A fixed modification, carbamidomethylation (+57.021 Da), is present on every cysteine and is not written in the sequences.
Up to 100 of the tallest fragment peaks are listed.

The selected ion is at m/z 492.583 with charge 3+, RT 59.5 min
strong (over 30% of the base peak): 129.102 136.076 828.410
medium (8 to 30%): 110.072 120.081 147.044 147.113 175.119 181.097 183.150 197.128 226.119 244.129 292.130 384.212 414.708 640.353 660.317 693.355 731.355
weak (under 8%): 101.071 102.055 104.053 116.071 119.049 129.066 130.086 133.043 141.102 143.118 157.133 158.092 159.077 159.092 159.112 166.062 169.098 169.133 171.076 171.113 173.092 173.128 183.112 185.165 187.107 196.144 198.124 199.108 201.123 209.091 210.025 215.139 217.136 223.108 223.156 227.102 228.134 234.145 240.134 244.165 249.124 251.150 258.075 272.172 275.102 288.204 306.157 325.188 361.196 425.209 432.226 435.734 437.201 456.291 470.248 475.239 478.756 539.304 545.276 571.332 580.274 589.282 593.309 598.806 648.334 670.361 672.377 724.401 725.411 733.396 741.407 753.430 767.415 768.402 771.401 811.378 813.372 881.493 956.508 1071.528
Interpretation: YQIDKPAANNWR [0.99]
Chemical formula: C66H98N20O19
Calculated mass: 1474.7317 Da
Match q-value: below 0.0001
From protein: Ig-like domain-containing protein (DPMN_001824, A0A9D4MLM9)
Location: 67-78
Measured neutral mass: 1474.727 Da
Fragment ions:
* 101.071 = Q immonium
* 136.076 = Y immonium
* 158.092 = y1-NH3
* 159.092 = W immonium
* 175.119 = y1
* 240.134 = internal PAA
* 275.102 = b2-NH3
* 292.130 = b2
* 361.196 = y2
* 414.708 = y7(2+)
* 470.248 = y8-NH3(2+)
* 475.239 = y3
* 478.756 = y8(2+)
* 589.282 = y4
* 648.334 = b5
* 660.317 = y5
* 731.355 = y6
* 811.378 = y7-NH3
* 828.410 = y7
* 956.508 = y8
* 1071.528 = y9

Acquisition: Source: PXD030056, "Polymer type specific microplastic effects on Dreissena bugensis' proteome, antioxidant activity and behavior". The sample was obtained from Dreissena rostriformis bugensis. Experimental condition: material: digestive gland. The enzyme used for digestion was trypsin. Measured on Q Exactive HF-X.